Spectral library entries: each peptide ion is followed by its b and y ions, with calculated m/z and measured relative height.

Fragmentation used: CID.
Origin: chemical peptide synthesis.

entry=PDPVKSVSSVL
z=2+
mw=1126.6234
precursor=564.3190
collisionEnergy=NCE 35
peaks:
peak 1030.578 I=4 y10;
peak 996.536 I=12 b10;
peak 915.551 I=100 y9;
peak 897.468 I=11 b9;
peak 818.498 I=4 y8;
peak 810.436 I=6 b8;
peak 723.404 I=13 b7;
peak 719.430 I=11 y7;
peak 624.335 I=3 b6;
peak 591.335 I=3 y6;
peak 537.303 I=21 b5;
peak 515.793 I=3 y10(2+);
peak 504.303 I=3 y5;
peak 498.772 I=54 b10(2+);
peak 458.279 I=82 y9(2+);
peak 449.237 I=13 b9(2+);
peak 409.753 I=4 y8(2+);
peak 409.208 I=33 b4;
peak 405.721 I=3 b8(2+);
peak 405.234 I=10 y4;
peak 310.140 I=2 b3;
peak 231.170 I=5 y2;
peak 213.087 I=39 b2
$$$$

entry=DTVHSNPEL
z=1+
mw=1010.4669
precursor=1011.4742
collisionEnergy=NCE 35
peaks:
peak 896.447 I=22 y8;
peak 880.380 I=64 b8;
peak 795.400 I=16 y7;
peak 751.337 I=9 b7;
peak 696.331 I=44 y6;
peak 654.284 I=100 b6;
peak 559.272 I=1 y5;
peak 540.241 I=24 b5;
peak 472.240 I=3 y4;
peak 453.209 I=42 b4;
peak 358.197 I=3 y3
$$$$

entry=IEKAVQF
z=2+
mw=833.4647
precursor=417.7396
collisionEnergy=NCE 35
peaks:
peak 721.388 I=31 y6;
peak 669.393 I=79 b6;
peak 592.345 I=100 y5;
peak 541.334 I=25 b5;
peak 464.250 I=3 y4;
peak 442.266 I=5 b4;
peak 393.213 I=4 y3;
peak 371.229 I=6 b3;
peak 361.198 I=16 y6(2+);
peak 335.200 I=41 b6(2+);
peak 296.676 I=1 y5(2+);
peak 294.145 I=15 y2;
peak 271.171 I=2 b5(2+);
peak 243.134 I=49 b2;
peak 166.086 I=45 y1
$$$$

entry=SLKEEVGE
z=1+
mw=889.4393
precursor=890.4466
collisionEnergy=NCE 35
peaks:
peak 803.415 I=14 y7;
peak 743.393 I=29 b7;
peak 690.330 I=29 y6;
peak 686.372 I=100 b6;
peak 587.304 I=43 b5;
peak 458.261 I=43 b4
$$$$

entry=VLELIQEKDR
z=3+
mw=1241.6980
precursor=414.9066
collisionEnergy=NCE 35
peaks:
peak 572.322 I=17 y9(2+);
peak 515.780 I=100 y8(2+);
peak 451.259 I=9 y7(2+);
peak 394.717 I=3 y6(2+);
peak 342.202 I=1 b3;
peak 213.160 I=11 b2
$$$$

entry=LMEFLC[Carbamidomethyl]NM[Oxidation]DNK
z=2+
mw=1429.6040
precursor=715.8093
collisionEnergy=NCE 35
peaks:
peak 1317.527 I=1 y10;
peak 1284.506 I=8 b10;
peak 1186.487 I=45 y9;
peak 1170.463 I=18 b9;
peak 1057.444 I=57 y8;
peak 1055.436 I=6 b8;
peak 910.376 I=53 y7;
peak 908.400 I=4 b7;
peak 797.292 I=100 y6;
peak 794.358 I=20 b6;
peak 659.267 I=9 y10(2+);
peak 637.261 I=40 y5;
peak 634.327 I=30 b5;
peak 593.747 I=30 y9(2+);
peak 529.226 I=3 y8(2+);
peak 523.218 I=10 y4;
peak 521.243 I=22 b4;
peak 455.691 I=5 y7(2+);
peak 399.149 I=2 y6(2+);
peak 376.183 I=7 y3;
peak 374.174 I=18 b3;
peak 261.156 I=11 y2;
peak 245.132 I=13 b2
$$$$

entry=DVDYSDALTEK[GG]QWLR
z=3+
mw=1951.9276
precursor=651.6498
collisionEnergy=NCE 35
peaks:
peak 869.923 I=100 y13(2+);
peak 812.410 I=9 y12(2+);
peak 730.878 I=12 y11(2+);
peak 687.362 I=2 y10(2+);
peak 629.849 I=1 y9(2+);
peak 594.330 I=1 y8(2+);
peak 537.788 I=2 y7(2+);
peak 493.193 I=1 b4;
peak 330.130 I=2 b3;
peak 215.103 I=3 b2
$$$$